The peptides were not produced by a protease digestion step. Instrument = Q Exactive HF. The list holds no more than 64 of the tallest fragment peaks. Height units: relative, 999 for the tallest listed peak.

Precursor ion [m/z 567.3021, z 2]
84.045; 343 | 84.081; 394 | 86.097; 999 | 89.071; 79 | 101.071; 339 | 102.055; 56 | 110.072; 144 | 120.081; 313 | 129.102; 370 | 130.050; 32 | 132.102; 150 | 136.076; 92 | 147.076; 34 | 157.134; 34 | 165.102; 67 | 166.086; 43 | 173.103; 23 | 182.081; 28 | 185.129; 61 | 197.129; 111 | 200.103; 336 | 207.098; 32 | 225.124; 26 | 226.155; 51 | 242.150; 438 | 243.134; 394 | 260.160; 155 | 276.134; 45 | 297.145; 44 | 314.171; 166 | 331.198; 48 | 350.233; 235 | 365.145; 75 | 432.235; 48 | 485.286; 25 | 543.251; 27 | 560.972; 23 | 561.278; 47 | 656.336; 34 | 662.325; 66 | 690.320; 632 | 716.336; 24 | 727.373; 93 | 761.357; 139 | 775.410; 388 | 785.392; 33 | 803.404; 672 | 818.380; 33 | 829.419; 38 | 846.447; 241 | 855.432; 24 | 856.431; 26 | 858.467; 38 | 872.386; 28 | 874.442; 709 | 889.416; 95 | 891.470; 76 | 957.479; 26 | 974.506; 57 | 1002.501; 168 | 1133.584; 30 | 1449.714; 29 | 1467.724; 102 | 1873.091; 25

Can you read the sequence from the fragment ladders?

Precursor m/z 567.3021 at 2+ works out to 1132.590 Da neutral mass.

Start at 19.018 (water plus a proton) and follow the y series from the C-terminus:
y1 132.102: +113.084 = L/I
y2 260.160: +128.058 = Q
y3 331.198: +71.038 = A
y(n) 858.467: +527.269 = unidentified residues
Last y -> MH+ (whole peptide): 275.13 = maybe F + Q, or K + M(+15.99); order not shown

Start at 1.007 (a proton) and follow the b series from the N-terminus:
b2 276.134: +275.127 = maybe F + Q, or K + M(+15.99); order not shown
b3 432.235: +156.101 = R
b4 561.278: +129.043 = E
b5 690.320: +129.042 = E
b6 803.404: +113.084 = L/I
b7 874.442: +71.038 = A
b8 1002.501: +128.059 = Q
Remaining mass between the last b ion and MH+ - H2O: 113.09 = L/I

Reading, N- to C-terminus: [275.127 Da]REELAQL (unresolved stretches are given as masses). L = Leu or Ile.

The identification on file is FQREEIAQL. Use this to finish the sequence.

FQ weighs 275.127, for the gap of 275.127.
Whole peptide: calculated 1132.588 Da, measured 1132.590.

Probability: 0.99
Annotated peaks: 84.045 = immonium E-H2O | 86.097 = immonium L/I | 101.071 = immonium Q | 102.055 = immonium E | 120.081 = immonium F | 132.102 = y1 | 157.134 = int. IA-CO | 185.129 = int. IA | 200.103 = int. AQ | 242.150 = y2-H2O | 243.134 = y2-NH3 | 260.160 = y2 | 276.134 = b2 | 314.171 = y3-NH3 | 331.198 = y3 | 432.235 = b3 | 543.251 = int. QREE | 561.278 = b4 | 662.325 = a5 | 690.320 = b5 | 775.410 = a6 | 785.392 = b6-H2O | 803.404 = b6 | 846.447 = a7 | 856.431 = b7-H2O | 858.467 = y7 | 874.442 = b7 | 974.506 = a8 | 1002.501 = b8